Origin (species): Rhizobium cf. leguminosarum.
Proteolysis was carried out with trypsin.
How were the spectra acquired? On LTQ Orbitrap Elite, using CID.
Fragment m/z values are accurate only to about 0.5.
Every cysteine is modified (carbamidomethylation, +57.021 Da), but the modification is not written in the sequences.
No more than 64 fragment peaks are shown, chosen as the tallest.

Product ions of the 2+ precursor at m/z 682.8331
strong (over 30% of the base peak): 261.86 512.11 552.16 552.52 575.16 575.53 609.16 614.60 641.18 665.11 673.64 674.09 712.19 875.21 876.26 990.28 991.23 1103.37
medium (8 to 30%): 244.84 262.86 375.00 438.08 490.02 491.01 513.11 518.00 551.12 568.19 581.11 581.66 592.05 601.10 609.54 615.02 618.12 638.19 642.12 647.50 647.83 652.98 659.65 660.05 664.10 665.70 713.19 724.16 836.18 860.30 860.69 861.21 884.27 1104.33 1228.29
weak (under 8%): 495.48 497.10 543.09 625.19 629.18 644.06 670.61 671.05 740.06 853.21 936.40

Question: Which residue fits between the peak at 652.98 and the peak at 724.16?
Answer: The two peaks differ by 71.18; this matches alanine (A), residue mass 71.04.

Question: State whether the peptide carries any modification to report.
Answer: Nope.

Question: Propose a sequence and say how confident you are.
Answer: FNLDYAEHISR
Conf.: 99%

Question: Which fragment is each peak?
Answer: y8 at 990.28, y7 at 875.21, y9 at 1103.37, y6 at 712.19, y9++ or b9++ at 552.16, precursor-H2O++ at 674.09, b2 or y2 at 261.86, y5 at 641.18, y7 isotope at 876.26, y4 at 512.11, y8 isotope at 991.23, y10++ at 609.16, y9 isotope at 1104.33, b4 at 490.02, b3 or y3 at 375.00, y6 isotope at 713.19, b5 at 652.98, y5 isotope at 642.12, y7++ at 438.08, b2-NH3 at 244.84, b7-NH3 at 836.18, b4 isotope at 491.01, y4 isotope at 513.11, b6 at 724.16, a5 at 625.19, b7 at 853.21